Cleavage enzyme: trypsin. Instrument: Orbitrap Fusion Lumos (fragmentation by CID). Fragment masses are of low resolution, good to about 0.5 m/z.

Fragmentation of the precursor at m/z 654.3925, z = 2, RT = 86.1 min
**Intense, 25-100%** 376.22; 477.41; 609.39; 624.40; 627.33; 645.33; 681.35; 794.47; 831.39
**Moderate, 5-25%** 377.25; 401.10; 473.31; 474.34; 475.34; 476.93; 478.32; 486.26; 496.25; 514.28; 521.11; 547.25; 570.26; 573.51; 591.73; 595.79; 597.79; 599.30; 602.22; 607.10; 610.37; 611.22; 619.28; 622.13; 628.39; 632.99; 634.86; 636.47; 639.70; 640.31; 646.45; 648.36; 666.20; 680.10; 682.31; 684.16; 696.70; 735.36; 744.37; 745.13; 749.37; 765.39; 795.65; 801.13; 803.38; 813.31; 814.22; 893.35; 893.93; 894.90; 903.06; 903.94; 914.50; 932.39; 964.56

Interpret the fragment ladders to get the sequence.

The precursor is at m/z 654.3925, its charge is 2+, and its neutral mass is 1306.770 Da.

y series from the C-terminal end, starting value H2O + H+ (19.018):
y1 376.22: +357.20 = K(+229.16)
y2 477.41: +101.19 = T
y3 624.40: +146.99 = F
y4 681.35: +56.95 = G
y5 794.47: +113.12 = L/I
y7 964.56: +170.09 = perhaps A + V, or G + L/I (order unknown)
Final y -> MH+: 343.22 = a gap, not read here

b-ion ladder, read starting at the N-terminus, from a single proton (1.007):
b? 401.10: +400.09 = a gap, not read here
b? 514.28: +113.18 = L/I
b? 627.33: +113.05 = L/I
b? 831.39: +204.06 = perhaps F + G, or G + M(+15.99) (order unknown)
b? 932.39: +101.00 = T
From the end of the b ladder to the whole peptide (MH+, less water): 357.38 = K(+229.16)

b 401.10 plus y 964.56 differs from the neutral mass plus two protons by 56.87 = G

So far the sequence reads (343.22 Da)GLLGFTK(+229.16), with masses in place of the unread parts. Read L as L or I.

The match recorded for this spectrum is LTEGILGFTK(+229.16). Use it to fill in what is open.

343.22 = LTE (calculated 343.174)
The peptide's calculated mass is 1306.770 Da.

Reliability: 0.99
Ion assignments:
681.35,y4
794.47,y5
477.41,y2
627.33,b6
376.22,y1
645.33,parent-H2O++
609.39,b6-H2O
624.40,y3
831.39,b8
514.28,b5
496.25,b5-H2O
682.31,y4 13C
795.65,y5 13C
486.26,a5
401.10,b4
964.56,y7
377.25,y1 13C
628.39,b6 13C
932.39,b9
547.25,y8++
610.37,b6-H2O 13C
599.30,a6
597.79,y9++
478.32,y2 13C
914.50,b9-H2O